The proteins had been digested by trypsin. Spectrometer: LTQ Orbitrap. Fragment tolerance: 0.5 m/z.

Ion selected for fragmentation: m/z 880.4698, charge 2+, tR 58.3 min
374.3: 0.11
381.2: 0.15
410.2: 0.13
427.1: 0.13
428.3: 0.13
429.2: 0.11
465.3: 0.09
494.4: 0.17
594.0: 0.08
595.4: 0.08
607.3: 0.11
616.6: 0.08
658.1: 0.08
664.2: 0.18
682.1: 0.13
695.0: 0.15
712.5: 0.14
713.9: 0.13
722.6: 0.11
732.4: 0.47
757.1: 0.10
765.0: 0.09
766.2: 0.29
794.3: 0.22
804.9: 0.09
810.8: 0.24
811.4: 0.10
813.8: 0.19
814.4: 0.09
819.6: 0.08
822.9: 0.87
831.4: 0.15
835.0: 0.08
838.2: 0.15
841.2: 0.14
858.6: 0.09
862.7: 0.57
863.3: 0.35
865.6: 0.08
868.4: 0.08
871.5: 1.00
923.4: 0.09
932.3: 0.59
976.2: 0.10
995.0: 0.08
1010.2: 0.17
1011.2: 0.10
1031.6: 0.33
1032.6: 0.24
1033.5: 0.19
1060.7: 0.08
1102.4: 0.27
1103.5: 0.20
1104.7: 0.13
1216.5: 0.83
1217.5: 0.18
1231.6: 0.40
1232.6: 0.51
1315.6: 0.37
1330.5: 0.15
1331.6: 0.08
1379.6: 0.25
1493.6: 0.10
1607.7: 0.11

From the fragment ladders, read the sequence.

The 2+ precursor at m/z 880.4698 corresponds to a neutral mass of 1758.925 Da.

Starting from water plus a proton (19.018), the y series reads from the C-terminus:
y(n) 381.2: +362.2 = residues left unassigned
y(n) 494.4: +113.2 = L/I
y(n) 595.4: +101.0 = T
y(n) 732.4: +137.0 = H
y(n) 831.4: +99.0 = V
y(n) 932.3: +100.9 = T
y(n) 1031.6: +99.3 = V
y(n) 1102.4: +70.8 = A
y(n) 1216.5: +114.1 = N
y(n) 1315.6: +99.1 = V
From the last y ion up to MH+: 444.3 = residues left unassigned

b-ion ladder, read starting at the N-terminus, from a single proton (1.007):
b(n) 658.1: +657.1 = residues left unassigned
b(n) 1379.6: +721.5 = residues left unassigned
b(n) 1607.7: +228.1 = a gap that may be D + L/I, or E + V, or M + P, or N + N (this step gives no order)
Taking water and the last b ion from MH+ leaves 134.2 = residues left unassigned

Together the steps give <444.3>VNAVTVHTL<228.1><134.2>, with each open stretch written as its mass. L = Leu or Ile.

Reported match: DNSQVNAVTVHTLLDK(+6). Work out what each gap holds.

444.3: DNSQ, 444.160 by calculation
228.1: LD, 228.111 by calculation
134.2: K(+6), 134.115 by calculation
Calculated mass 1758.921 Da; observed 1758.925 Da.

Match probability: 0.99
Peak assignments: 381.2: y3, 427.1: b4-H2O, 494.4: y4, 595.4: y5, 658.1: b6, 722.6: y13++, 732.4: y6, 766.2: y14++, 811.4: b8-NH3, 822.9: y15++, 831.4: y7, 871.5: prec-H2O++, 932.3: y8, 1031.6: y9, 1032.6: y9 13C, 1102.4: y10, 1103.5: y10 13C, 1216.5: y11, 1217.5: y11 13C, 1315.6: y12, 1379.6: b13, 1607.7: b15